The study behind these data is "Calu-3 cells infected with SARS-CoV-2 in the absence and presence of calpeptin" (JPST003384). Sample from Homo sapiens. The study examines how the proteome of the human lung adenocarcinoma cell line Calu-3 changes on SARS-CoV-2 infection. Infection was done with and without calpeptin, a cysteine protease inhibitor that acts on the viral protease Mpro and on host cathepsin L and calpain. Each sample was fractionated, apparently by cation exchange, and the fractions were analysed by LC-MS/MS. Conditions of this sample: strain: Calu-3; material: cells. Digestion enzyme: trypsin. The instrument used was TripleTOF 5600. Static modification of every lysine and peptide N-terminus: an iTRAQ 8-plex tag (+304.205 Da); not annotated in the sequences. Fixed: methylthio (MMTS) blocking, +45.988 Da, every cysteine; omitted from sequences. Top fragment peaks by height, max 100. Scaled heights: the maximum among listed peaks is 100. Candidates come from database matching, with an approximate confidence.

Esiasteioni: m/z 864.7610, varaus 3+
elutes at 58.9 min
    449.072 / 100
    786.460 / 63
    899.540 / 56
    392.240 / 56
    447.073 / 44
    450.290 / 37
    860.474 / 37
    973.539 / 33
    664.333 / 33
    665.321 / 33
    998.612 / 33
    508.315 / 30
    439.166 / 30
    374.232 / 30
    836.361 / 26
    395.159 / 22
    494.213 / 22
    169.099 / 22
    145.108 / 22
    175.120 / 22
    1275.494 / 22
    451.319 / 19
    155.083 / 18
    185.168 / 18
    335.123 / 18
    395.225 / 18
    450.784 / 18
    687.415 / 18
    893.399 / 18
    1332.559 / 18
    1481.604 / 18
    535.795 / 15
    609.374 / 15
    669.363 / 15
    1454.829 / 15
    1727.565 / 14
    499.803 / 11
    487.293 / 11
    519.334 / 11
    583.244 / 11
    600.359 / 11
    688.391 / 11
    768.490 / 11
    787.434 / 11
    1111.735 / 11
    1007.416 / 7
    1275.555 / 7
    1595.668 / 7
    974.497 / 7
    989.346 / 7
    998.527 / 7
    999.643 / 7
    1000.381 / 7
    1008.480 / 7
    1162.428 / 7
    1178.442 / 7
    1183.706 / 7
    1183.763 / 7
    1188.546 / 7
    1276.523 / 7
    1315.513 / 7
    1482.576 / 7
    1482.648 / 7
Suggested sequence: SPPTVLVICGPGNNGGDGLVCAR
Confidence in the match: 99%
Formula: C101[13C]7H182N31[15N]O33S4
Calculated monoisotopic mass: 2591.2635 Da
Error: -0.9 ppm
Backbone bonds with an ion: 14 of 22
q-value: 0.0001
Protein: NAD(P)H-hydrate epimerase (NAXE, Q8NCW5)
Taxon: Homo sapiens
Stretches of unproven order: P2-V5, P11-N13, G16-D17, G18-L19, C21-A22
Peak annotations:
y1: 175.120
y3: 395.159
y4: 494.213
y6: 664.333
y8: 836.361
y9: 893.399
y10: 1007.416
y13: 1275.555
y14: 1332.559
y15: 1481.604
b1: 392.240
b5: 786.460
b6: 899.540
b7: 998.612
internal PPTV: 395.225